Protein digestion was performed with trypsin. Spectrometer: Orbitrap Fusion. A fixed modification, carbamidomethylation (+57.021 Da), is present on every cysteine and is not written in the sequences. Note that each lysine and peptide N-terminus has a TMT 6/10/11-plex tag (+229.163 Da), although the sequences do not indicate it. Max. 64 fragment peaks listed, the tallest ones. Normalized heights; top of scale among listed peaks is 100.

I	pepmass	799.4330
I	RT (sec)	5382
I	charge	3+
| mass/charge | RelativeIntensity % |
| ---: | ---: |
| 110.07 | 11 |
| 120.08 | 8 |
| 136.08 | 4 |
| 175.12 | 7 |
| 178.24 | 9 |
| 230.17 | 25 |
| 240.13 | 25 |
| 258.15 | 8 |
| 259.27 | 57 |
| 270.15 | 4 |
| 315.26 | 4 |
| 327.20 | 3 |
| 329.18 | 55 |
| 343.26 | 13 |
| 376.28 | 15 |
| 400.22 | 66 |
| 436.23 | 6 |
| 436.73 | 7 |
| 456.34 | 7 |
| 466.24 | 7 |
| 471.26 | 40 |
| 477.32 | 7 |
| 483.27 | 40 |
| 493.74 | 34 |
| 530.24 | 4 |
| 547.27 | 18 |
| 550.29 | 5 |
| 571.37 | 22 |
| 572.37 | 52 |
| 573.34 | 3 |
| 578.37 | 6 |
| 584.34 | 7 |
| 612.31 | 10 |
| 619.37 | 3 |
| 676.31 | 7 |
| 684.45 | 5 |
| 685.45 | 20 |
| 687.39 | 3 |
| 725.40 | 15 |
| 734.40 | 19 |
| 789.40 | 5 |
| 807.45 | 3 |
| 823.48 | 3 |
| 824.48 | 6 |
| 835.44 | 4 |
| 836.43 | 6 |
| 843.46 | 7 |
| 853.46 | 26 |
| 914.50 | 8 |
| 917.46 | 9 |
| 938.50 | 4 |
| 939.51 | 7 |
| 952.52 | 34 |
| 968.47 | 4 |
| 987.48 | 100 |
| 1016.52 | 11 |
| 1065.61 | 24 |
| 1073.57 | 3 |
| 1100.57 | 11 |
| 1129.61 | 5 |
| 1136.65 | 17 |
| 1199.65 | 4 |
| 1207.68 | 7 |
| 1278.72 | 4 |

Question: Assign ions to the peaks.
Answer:
ion	m/z
b6 2+	493.74
intact tag	230.17
b4	734.40
y1	376.28
Imm-H	110.07
Imm-F	120.08
y2	477.32
y3	578.37
b5 2+	436.23
b7 2+	550.29
b6-H2O	968.47
y7	938.50
b3	619.37
y6	823.48

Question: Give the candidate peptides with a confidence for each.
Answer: {"FIEDHDLVFIDSGTTTK": 0.98}

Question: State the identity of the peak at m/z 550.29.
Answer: The ion at m/z 550.29 is b7 2+, corresponding to the first 7 residues (FIEDHDL), charge 2+.

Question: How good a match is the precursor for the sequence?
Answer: Compared with the calculated m/z (799.4298), the error amounts to +4.0 ppm.